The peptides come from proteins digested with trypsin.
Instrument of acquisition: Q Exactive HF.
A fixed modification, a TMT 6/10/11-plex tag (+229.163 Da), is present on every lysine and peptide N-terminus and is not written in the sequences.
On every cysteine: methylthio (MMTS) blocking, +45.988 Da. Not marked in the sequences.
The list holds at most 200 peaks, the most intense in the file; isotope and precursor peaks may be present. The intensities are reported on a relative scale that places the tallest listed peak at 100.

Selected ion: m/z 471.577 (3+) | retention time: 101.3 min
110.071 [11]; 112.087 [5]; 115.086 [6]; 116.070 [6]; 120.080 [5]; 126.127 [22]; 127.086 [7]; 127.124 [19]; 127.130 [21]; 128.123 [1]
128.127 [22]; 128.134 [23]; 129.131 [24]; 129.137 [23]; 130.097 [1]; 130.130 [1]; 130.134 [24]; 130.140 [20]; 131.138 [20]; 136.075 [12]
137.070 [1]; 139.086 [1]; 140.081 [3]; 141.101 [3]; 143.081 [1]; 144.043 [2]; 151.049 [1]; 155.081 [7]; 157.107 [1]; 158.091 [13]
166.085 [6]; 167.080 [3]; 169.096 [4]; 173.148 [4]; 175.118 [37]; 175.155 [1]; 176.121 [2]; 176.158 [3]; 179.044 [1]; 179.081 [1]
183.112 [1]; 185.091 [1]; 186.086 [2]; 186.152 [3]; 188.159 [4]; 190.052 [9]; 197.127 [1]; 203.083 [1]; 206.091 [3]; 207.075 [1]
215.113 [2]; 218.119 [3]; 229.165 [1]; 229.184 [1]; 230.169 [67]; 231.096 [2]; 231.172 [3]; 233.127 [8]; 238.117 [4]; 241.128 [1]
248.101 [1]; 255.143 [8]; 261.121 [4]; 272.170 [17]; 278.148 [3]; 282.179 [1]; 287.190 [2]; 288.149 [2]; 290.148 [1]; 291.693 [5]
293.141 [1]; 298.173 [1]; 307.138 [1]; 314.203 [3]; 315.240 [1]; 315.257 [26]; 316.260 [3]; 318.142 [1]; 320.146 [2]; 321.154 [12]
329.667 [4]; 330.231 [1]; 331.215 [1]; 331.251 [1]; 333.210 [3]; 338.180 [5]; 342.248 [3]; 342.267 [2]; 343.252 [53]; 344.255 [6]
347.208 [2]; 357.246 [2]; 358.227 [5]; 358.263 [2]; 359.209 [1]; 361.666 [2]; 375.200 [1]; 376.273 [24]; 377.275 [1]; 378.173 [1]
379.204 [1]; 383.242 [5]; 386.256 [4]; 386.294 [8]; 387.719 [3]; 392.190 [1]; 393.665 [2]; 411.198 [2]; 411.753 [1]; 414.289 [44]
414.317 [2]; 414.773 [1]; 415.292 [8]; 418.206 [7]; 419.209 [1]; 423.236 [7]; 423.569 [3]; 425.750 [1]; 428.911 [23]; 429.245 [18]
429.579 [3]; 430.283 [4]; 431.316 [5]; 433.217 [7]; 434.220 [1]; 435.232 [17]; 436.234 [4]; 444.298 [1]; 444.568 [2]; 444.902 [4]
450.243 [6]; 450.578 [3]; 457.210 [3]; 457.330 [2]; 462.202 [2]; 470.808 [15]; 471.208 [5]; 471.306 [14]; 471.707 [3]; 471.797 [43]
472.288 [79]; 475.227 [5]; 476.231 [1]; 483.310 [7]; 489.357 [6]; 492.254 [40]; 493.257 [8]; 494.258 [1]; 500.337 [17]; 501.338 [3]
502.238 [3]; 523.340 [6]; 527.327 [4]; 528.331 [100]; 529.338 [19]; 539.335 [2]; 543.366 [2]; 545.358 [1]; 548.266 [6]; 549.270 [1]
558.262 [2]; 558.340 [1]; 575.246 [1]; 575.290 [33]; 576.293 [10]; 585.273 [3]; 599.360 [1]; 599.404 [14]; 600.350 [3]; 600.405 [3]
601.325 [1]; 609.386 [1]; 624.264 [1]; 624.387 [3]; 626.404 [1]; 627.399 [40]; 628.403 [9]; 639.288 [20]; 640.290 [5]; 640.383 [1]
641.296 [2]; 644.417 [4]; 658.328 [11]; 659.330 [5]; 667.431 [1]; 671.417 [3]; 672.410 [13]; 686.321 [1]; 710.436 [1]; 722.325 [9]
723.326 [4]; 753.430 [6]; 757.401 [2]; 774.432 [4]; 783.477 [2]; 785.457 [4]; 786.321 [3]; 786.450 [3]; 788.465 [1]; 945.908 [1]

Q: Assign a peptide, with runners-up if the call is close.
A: LANVM[Oxidation]M[Oxidation]GPYR (99%)

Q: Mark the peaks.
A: [(112.087, "immonium R-NH3"), (126.127, "reporter"), (127.086, "internal GP-CO"), (127.124, "reporter"), (127.130, "reporter"), (128.123, "reporter"), (128.127, "reporter"), (128.134, "reporter"), (129.131, "reporter"), (129.137, "reporter"), (130.130, "reporter"), (130.134, "reporter"), (130.140, "reporter"), (131.138, "reporter"), (136.075, "immonium Y"), (155.081, "internal GP"), (157.107, "y_1-H2O"), (158.091, "y_1-NH3"), (175.118, "y_1"), (176.121, "y_1 M+1"), (186.086, "internal AN"), (218.119, "y_3²⁺"), (230.169, "tag ion"), (231.172, "tag ion M+1"), (233.127, "internal PY-CO"), (238.117, "y_4-NH3²⁺"), (261.121, "internal PY"), (288.149, "y_5-CH4SO²⁺"), (315.257, "a_1"), (316.260, "a_1 M+1"), (318.142, "internal GPY"), (320.146, "y_5²⁺"), (321.154, "y_2-NH3"), (338.180, "y_2"), (343.252, "b_1"), (344.255, "b_1 M+1"), (361.666, "y_6-CH4SO²⁺"), (386.294, "a_2"), (393.665, "y_6²⁺"), (414.289, "b_2"), (415.292, "b_2 M+1"), (418.206, "y_3-NH3"), (419.209, "y_3-NH3 M+1"), (435.232, "y_3"), (436.234, "y_3 M+1"), (450.243, "prec-CH4SO³⁺"), (450.578, "prec-CH4SO³⁺ M+1"), (475.227, "y_4-NH3"), (476.231, "y_4-NH3 M+1"), (492.254, "y_4"), (493.257, "y_4 M+1"), (494.258, "y_4 M+2"), (500.337, "a_3"), (501.338, "a_3 M+1"), (528.331, "b_3"), (529.338, "b_3 M+1"), (575.290, "y_5-CH4SO"), (576.293, "y_5-CH4SO M+1"), (599.404, "a_4"), (600.405, "a_4 M+1"), (609.386, "b_4-H2O"), (627.399, "b_4"), (628.403, "b_4 M+1"), (639.288, "y_5"), (640.290, "y_5 M+1"), (641.296, "y_5 M+2"), (710.436, "b_5-CH4SO"), (722.325, "y_6-CH4SO"), (723.326, "y_6-CH4SO M+1"), (757.401, "b_5-NH3"), (774.432, "b_5"), (786.321, "y_6")]